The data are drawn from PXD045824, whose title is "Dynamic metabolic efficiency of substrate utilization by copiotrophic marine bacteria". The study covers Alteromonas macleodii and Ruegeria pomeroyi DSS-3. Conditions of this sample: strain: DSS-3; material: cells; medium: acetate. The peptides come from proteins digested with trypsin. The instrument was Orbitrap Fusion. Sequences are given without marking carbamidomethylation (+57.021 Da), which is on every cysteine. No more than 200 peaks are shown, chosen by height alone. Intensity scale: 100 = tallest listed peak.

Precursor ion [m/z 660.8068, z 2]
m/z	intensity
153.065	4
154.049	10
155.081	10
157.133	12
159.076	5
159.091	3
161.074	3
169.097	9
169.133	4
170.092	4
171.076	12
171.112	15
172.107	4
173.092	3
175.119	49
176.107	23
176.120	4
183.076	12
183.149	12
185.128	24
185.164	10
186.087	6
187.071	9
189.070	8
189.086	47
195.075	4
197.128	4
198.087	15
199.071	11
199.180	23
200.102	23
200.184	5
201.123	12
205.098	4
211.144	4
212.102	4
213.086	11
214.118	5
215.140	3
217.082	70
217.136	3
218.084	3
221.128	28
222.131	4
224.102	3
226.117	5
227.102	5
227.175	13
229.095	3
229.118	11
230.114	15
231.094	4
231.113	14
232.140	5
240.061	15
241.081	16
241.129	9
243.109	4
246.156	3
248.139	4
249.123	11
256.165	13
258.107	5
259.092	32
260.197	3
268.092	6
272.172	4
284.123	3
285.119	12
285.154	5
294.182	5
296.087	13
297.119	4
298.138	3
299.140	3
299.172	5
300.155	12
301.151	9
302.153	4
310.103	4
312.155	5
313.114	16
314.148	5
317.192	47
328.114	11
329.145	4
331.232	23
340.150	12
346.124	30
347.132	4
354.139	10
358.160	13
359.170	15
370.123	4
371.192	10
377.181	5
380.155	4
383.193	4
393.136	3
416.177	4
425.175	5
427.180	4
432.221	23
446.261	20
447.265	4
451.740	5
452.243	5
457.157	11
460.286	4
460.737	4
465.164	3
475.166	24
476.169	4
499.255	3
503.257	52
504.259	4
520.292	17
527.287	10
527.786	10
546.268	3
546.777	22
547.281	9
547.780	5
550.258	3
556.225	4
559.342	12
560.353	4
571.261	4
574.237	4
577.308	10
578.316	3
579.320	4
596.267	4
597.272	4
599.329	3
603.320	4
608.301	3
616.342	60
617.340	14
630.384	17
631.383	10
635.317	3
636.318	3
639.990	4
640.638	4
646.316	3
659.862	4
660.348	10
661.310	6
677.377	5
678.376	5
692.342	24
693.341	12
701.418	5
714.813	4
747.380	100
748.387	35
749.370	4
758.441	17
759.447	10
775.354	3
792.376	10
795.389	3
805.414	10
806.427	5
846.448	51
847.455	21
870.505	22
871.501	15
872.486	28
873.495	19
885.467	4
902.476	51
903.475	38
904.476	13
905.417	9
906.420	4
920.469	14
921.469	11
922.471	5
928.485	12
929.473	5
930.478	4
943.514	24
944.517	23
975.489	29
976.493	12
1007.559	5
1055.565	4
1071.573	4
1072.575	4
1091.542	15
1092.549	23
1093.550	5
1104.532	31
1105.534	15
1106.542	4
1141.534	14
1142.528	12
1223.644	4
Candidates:
1. SEEEVMLADAAR: 99%
Intensity explained: 36%; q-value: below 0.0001; From protein: Acyl-CoA dehydrogenase, putative (SPO1967, Q5LS03); Protein positions: 7-18; Observed mass: 1319.599 Da
Peak identities:
- 175.119: y1
- 176.120: y1+i
- 189.086: a2
- 199.071: b2-18
- 217.082: b2
- 218.084: b2+i
- 246.156: y2
- 258.107: int. ADA
- 300.155: int. LAD
- 317.192: y3
- 328.114: b3-18
- 329.145: int. ADAA
- 340.150: int. EEV-18
- 346.124: b3
- 358.160: int. EEV
- 371.192: int. LADA
- 432.221: y4
- 457.157: b4-18
- 475.166: b4
- 476.169: b4+i
- 503.257: y5
- 504.259: y5+i
- 556.225: b5-18
- 574.237: b5
- 616.342: y6
- 617.340: y6+i
- 747.380: y7
- 748.387: y7+i
- 846.448: y8
- 847.455: y8+i
- 975.489: y9
- 976.493: y9+i
- 1104.532: y10
- 1105.534: y10+i
- 1106.542: y10+2i
Probably co-isolated: FTQANGAALDALK/2 at m/z 660.35, with b2 249.123, y2 260.197, y3 331.232, b3 377.181, y4 446.261, y5 559.342, y6 630.384, y7 701.418, y8 758.441, y9 872.486, y10 943.514, y11 1071.573